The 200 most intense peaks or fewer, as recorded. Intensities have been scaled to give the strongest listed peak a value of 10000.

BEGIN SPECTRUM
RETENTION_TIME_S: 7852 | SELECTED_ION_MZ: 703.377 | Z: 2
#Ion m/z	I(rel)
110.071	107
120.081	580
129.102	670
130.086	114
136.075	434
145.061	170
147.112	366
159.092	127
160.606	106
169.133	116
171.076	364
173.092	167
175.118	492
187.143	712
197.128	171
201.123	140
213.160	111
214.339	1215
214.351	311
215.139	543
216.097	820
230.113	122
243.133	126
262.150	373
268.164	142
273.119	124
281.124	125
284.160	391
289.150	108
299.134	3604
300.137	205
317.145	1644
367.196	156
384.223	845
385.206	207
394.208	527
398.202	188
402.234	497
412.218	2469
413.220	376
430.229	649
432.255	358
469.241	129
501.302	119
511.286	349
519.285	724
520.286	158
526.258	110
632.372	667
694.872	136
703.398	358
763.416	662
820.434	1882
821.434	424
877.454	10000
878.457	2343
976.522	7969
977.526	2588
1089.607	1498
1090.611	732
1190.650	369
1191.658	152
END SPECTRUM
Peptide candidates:
* SGATIVGGMLSGLSR [99%]
Modified residues: none | Chemical formula: C58H104N18O20S | Monoisotopic mass: 1404.7395 Da | Backbone bonds with an ion: 12 of 14 | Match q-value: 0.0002 | Protein: Undecaprenyl-diphosphatase (uppP, B9L7I2) | Position in protein: 157-171 | Neutral mass: 1404.739 Da
Identified fragments: 877.454 [y9], 976.522 [y10], 299.134 [b4-H2O], 977.526 [y10 iso1], 412.218 [b5-H2O], 878.457 [y9 iso1], 820.434 [y8], 317.145 [b4], 1089.607 [y11], 216.097 [b3], 1090.611 [y11 iso1], 519.285 [y5], 187.143 [int. TI-CO], 632.372 [y6], 763.416 [y7], 430.229 [b5], 215.139 [int. TI], 402.234 [a5], 175.118 [y1], 821.434 [y8 iso1], 413.220 [b5-H2O iso1], 262.150 [y2], 1190.650 [y12], 432.255 [y4], 511.286 [b6-H2O], 300.137 [b4-H2O iso1], 197.128 [int. TI-H2O], 145.061 [b2], 173.092 [int. AT], 520.286 [y5 iso1], 1191.658 [y12 iso1], 201.123 [int. LS], 230.113 [int. GAT], 213.160 [int. IV], 289.150 [a4]

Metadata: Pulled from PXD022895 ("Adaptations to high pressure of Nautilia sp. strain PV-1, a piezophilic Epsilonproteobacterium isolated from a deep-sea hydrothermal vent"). Sample from Nautilia sp. PV-1. Conditions of this sample: strain: PV-1; material: cells; genome: NZ_CP026530. Proteolytic enzyme: trypsin. Instrument = Q Exactive HF.